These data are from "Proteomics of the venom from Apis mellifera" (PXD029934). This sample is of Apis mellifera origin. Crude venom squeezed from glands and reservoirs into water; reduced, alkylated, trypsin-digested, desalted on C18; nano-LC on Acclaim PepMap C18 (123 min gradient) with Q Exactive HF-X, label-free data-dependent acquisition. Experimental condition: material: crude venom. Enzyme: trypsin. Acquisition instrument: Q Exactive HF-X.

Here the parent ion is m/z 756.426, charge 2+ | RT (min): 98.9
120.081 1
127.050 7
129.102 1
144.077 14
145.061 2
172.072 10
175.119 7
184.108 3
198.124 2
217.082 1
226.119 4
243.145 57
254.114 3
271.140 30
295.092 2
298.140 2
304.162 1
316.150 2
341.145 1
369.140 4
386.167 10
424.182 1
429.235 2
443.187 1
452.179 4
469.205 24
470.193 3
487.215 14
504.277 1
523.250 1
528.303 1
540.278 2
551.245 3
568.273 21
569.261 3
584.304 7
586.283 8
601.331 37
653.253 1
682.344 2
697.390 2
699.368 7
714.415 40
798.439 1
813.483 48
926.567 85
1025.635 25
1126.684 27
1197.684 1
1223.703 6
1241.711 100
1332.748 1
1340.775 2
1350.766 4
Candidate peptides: {"[Carbamidomethyl]-NVDTVLVLPSIER": "more likely than not"}
Precursor neutral mass: 1510.837 Da
Ions assigned: y1 = 175.119; y2 = 304.162; y4 = 504.277; y5 = 601.331; y6 = 714.415; y7 = 813.483; y8 = 926.567; y9 = 1025.635; y10 = 1126.684; y11 = 1241.711; y12 = 1340.775; b1 = 172.072; b2 = 271.140; b3 = 386.167; b4 = 487.215; b5 = 586.283; b6 = 699.368; b7 = 798.439; y5-NH3 = 584.304; y6-NH3 = 697.390; y11-H2O = 1223.703; b2-NH3 = 254.114; b3-NH3 = 369.140; b4-H2O = 469.205; b4-NH3 = 470.193; b5-H2O = 568.273; b5-NH3 = 569.261; b6-NH3 = 682.344; a1 = 144.077; a2 = 243.145; DT internal = 217.082; VDT-H2O internal = 298.140; VDT internal = 316.150; DTVL internal = 429.235